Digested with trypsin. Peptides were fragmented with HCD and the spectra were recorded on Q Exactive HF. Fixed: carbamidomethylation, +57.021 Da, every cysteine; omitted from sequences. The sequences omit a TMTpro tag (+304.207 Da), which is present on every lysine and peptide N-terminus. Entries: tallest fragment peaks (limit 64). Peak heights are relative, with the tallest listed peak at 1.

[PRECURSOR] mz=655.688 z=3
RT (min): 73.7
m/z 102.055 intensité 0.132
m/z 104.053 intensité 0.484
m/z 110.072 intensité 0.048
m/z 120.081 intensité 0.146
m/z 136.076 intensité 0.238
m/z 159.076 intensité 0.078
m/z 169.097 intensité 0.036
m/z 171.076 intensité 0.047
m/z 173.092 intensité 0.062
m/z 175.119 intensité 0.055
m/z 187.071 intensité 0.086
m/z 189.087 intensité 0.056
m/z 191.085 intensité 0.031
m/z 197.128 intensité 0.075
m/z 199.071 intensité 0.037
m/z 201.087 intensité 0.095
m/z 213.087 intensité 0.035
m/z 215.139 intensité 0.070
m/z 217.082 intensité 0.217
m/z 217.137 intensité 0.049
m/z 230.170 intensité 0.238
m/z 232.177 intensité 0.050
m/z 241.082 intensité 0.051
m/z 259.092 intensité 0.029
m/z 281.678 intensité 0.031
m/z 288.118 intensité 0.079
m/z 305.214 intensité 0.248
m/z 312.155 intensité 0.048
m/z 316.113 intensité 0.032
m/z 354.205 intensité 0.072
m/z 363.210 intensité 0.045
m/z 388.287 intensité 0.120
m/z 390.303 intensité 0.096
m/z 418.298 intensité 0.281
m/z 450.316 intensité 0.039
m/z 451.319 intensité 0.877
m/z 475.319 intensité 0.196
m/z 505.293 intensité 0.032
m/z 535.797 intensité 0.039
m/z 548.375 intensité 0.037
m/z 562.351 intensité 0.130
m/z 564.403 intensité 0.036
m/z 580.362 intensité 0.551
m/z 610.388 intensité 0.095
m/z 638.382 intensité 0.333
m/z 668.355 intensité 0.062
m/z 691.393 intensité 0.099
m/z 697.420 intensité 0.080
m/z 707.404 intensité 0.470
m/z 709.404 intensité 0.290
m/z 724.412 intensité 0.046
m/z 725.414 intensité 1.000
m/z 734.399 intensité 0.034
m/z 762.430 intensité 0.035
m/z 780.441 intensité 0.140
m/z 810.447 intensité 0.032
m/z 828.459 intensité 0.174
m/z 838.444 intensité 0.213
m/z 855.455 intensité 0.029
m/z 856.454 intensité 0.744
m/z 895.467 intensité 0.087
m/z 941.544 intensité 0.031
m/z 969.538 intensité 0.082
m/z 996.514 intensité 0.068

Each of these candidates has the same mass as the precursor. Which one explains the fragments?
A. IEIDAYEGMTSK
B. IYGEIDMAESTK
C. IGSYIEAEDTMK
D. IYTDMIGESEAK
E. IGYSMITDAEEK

The answer is E. b and y ion matches: 2 for A, 3 for B, 5 for C, 2 for D and 12 for E.

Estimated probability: 99%
What each peak is: {"imm(E)": 102.06, "imm(M)": 104.05, "imm(Y)": 136.08, "internal DA-CO": 159.08, "internal AE-CO": 173.09, "internal DA": 187.07, "internal TD-CO": 189.09, "internal IT-H2O": 197.13, "internal TD-H2O": 199.07, "internal AE": 201.09, "internal IT": 215.14, "internal TD": 217.08, "internal EE-H2O": 241.08, "internal EE": 259.09, "y2-H2O²⁺": 281.68, "internal TDA": 288.12, "tag ion": 305.21, "internal DAE": 316.11, "a1": 390.30, "b1": 418.30, "y1": 451.32, "b2": 475.32, "y2-H2O": 562.35, "y2": 580.36, "a3": 610.39, "b3": 638.38, "y3-H2O": 691.39, "a4": 697.42, "b4-H2O": 707.40, "y3": 709.40, "b4": 725.41, "y4-H2O": 762.43, "y4": 780.44, "a5": 828.46, "b5-H2O": 838.44, "b5": 856.45, "y5": 895.47, "a6": 941.54, "b6": 969.54, "y6": 996.51}